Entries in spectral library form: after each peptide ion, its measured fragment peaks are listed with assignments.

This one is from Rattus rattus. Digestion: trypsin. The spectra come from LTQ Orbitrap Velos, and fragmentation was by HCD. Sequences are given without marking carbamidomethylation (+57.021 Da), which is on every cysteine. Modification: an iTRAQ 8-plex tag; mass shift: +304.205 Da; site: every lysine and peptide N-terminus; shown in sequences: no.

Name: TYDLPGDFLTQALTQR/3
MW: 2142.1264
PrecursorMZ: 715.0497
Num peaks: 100
101.071 4 imm. Q
112.087 2 imm. R-NH3
127.087 2 PG-CO internal
136.076 4 imm. Y
139.087 1
141.094 2
143.101 2
145.107 2
147.110 2
149.117 1
155.082 7 PG internal
158.093 4 y1-NH3
172.108 2 QA-CO internal
175.119 22 y1
182.093 1
185.129 2 AL internal
187.144 1 LT-CO internal
195.076 4
197.129 2 LT-H2O internal
198.124 5
200.103 3 QA internal
201.184 4
203.184 3
205.191 1
212.103 3 TQ-H2O internal
215.139 4 LT internal
219.195 3
221.195 1
226.119 1
230.114 17 TQ internal
233.165 4 FL-CO internal
235.108 3 DF-CO internal
252.097 1
261.160 2 FL internal
263.103 2 DF internal
268.141 4
269.125 3
270.109 51 PGD internal
279.098 2 YD internal
283.139 1 TQA-H2O internal
284.124 1
286.152 8 y2-NH3
296.162 1
301.151 9 TQA internal
303.178 7 y2
305.209 2 whole tag
313.187 2 QAL internal
325.189 2 LTQ-H2O internal
326.145 2
343.198 1 LTQ internal
344.196 2
349.701 2 y6-H2O++
352.163 2
360.199 1
362.234 5
370.169 2
379.196 1
380.147 1
383.194 2 DLPG internal
386.211 1 y3-H2O
387.200 7 y3-NH3
388.246 14
389.182 10
396.225 2
404.226 18 y3
406.257 14 b1
414.237 3 LTQA internal
417.177 6 PGDF internal
466.164 2
484.256 2
499.299 2 y4-H2O
500.282 2 y4-NH3
502.266 3
517.310 15 y4
523.318 3
530.263 1 PGDFL internal
541.327 4 a2
551.312 4 b2-H2O
569.322 7 b2
571.324 1 y5-NH3
586.350 2
588.348 22 y5
612.362 2
640.326 2
666.338 9 b3-H2O
683.348 4
684.348 100 b3
698.394 3 y6-H2O
699.381 7 y6-NH3
769.438 8 a4
773.427 4
779.420 2 b4-H2O
797.432 30 b4
817.454 27 y7
912.529 2 y8-H2O
930.536 7 y8
1066.534 14 b7
1077.606 3 y9
1213.605 2 b8
1249.659 1 y11
Match probability: 0.99